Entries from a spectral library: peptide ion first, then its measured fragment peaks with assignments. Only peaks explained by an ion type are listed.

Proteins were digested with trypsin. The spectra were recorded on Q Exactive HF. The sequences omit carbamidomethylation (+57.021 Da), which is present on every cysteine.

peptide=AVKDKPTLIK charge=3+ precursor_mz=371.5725
84.081 : 0.584 "immonium K-NH3"
86.097 : 0.408 "immonium L/I"
129.102 : 1.000 "y1-H2O"
130.086 : 0.279 "y1-NH3"
143.118 : 0.980 "a2"
147.113 : 0.422 "y1"
171.113 : 0.152 "b2"
260.198 : 0.108 "y2"
286.194 : 0.035 "y5^2"
294.181 : 0.056 "internal-PTL-H2O"
312.191 : 0.086 "internal-PTL"
347.894 : 0.072 "y9^3"
365.567 : 0.030 "prec-H2O^3"
365.900 : 0.064 "prec-NH3^3"
373.281 : 0.056 "y3"
407.756 : 0.053 "y7^2"
414.235 : 0.024 "b4"
462.797 : 0.048 "y8-H2O^2"
463.289 : 0.133 "y8-NH3^2"
469.277 : 0.023 "internal-KDKP"
471.802 : 0.306 "y8^2"
474.331 : 0.063 "y4"
521.336 : 0.053 "y9^2"
553.374 : 0.030 "y5-H2O"
571.382 : 0.154 "y5"
699.476 : 0.072 "y6"
796.496 : 0.075 "y7-H2O"
814.505 : 0.127 "y7"
Est. probability: 0.99